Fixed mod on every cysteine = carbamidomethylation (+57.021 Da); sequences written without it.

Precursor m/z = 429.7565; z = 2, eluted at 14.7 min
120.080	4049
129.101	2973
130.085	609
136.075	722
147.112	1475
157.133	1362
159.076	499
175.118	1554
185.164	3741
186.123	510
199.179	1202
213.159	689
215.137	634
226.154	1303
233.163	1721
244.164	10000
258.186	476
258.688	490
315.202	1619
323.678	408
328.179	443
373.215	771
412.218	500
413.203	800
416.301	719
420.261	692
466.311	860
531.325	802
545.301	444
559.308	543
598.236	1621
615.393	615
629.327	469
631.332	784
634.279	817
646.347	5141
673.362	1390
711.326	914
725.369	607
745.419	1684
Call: LVDDLKR
Match confidence: highly likely
Other contenders: IVDVKER, less likely
Modified residues: none
Precursor error: +1.6 ppm
Explained intensity: 28%
Bond coverage: 5 of 6
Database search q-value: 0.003
Protein match: Mitogen-activated protein kinase kinase kinase nsy-1 (nsy-1, Q21029)
Protein's organism: Caenorhabditis elegans
Precursor neutral mass: 857.498 Da
Order not shown by the fragments: L5-K6
Annotated peaks under the best match:
120.080	4049 ?
129.101	2973 ?
130.085	609 ?
136.075	722 ?
147.112	1475 ?
157.133	1362 ?
159.076	499 ?
175.118	1554 y_1+
185.164	3741 a_2+
186.123	510 ?
199.179	1202 ?
213.159	689 b_2+
215.137	634 ?
226.154	1303 ?
233.163	1721 ?
244.164	10000 ?
258.186	476 ?
258.688	490 ?
315.202	1619 ?
323.678	408 y_5++
328.179	443 ?
373.215	771 y_6++
412.218	500 ?
413.203	800 ?
416.301	719 y_3+
420.261	692 ?
466.311	860 ?
531.325	802 y_4+
545.301	444 ?
559.308	543 ?
598.236	1621 ?
615.393	615 ?
629.327	469 y_5-NH3+
631.332	784 ?
634.279	817 ?
646.347	5141 y_5+
673.362	1390 ?
711.326	914 ?
725.369	607 ?
745.419	1684 y_6+

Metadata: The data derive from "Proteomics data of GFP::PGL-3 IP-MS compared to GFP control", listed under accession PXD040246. The biological source of the sample is Caenorhabditis elegans. Sample details: material: embryos; treatment: heat stress (26 °C); extract: GFP-Trap immunoprecipitation. Digested with trypsin. Acquired on Orbitrap Exploris 480 with HCD.